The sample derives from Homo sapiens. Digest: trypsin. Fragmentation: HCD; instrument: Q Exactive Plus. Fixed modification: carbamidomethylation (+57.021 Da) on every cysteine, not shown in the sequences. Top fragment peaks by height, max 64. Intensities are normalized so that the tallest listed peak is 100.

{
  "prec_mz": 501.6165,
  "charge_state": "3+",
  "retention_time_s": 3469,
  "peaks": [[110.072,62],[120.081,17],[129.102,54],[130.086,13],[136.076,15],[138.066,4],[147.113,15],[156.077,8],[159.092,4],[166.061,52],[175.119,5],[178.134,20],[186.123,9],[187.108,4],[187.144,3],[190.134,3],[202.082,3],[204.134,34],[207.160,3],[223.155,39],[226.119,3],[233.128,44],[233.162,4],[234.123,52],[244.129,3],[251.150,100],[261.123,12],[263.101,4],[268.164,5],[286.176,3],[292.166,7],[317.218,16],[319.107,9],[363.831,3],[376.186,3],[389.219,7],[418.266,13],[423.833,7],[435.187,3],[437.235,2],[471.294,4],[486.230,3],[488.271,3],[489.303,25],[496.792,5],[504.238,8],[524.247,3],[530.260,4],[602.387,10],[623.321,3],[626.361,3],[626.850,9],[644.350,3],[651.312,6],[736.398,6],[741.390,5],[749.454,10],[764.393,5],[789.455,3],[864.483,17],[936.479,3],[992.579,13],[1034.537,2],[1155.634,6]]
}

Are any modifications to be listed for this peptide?
Negative.

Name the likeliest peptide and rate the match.
LHPYKDFIATLGK, secure, 99%

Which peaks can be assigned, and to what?
251.150: b2; 110.072: H immonium; 129.102: y1-18; 233.128: PY-28 internal; 223.155: a2; 204.134: y2; 489.303: y5; 864.483: y8; 120.081: F immonium; 317.218: y3; 136.076: Y immonium; 147.113: y1; 130.086: y1-17; 992.579: y9; 418.266: y4; 261.123: PY internal; 602.387: y6; 749.454: y7; 186.123: y2-18; 626.850: y11^2; 292.166: YK internal; 389.219: PYK internal; 651.312: PYKDF internal; 1155.634: y10; 496.792: y9^2; 268.164: IAT-18 internal; 764.393: PYKDFI internal; 263.101: DF internal; 187.108: y2-17; 471.294: y5-18; 376.186: DFI internal; 286.176: IAT internal; 244.129: KD internal

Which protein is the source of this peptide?
Prostatic acid phosphatase (ACP3, P15309), residues 181 to 193.

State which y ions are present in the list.
y1, y2, y3, y4, y5, y6, y7, y8, y9, y10 and y11.

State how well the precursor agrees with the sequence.
The calculated m/z comes out at 501.6170, for an error of -1.1 ppm.